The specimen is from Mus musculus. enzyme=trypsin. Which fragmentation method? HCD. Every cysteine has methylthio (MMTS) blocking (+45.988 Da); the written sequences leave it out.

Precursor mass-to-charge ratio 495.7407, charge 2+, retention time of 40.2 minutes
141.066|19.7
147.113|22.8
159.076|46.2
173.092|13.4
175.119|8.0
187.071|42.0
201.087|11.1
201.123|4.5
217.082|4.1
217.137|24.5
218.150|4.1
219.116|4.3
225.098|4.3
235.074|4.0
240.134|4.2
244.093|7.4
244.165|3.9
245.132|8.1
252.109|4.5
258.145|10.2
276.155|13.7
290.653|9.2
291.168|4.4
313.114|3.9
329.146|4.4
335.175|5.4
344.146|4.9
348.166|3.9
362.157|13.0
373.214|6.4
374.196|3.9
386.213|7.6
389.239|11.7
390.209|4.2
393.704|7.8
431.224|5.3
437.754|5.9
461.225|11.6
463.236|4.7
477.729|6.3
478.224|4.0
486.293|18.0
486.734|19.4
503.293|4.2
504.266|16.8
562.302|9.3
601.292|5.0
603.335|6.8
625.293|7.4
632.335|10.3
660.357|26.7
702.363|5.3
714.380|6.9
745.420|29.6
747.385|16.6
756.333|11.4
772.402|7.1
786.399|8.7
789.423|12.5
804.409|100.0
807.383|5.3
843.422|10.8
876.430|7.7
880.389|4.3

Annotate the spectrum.
147.113 -> y1 +K | 276.155 -> y2 +E | 389.239 -> y3 +L | 504.266 -> y4 +D | 603.335 -> y5 +V | 660.357 -> y6 +G | 747.385 -> y7 +S | 374.196 -> y7++ | 804.409 -> y8 +G | 187.071 -> b2 +GE | 244.093 -> b3 +G | 258.145 -> y2-H2O | 786.399 -> y8-H2O | 393.704 -> y8-H2O++ | 313.114 -> b4-H2O | 159.076 -> a2 | 486.734 -> p-H2O++

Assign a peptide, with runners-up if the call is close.
GEGSGVDLEK
P(correct): 99%

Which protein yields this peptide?
Ubiquitin carboxyl-terminal hydrolase 36 (Usp36, B1AQJ2), residues 594 to 603.

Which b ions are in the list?
b2 and b3.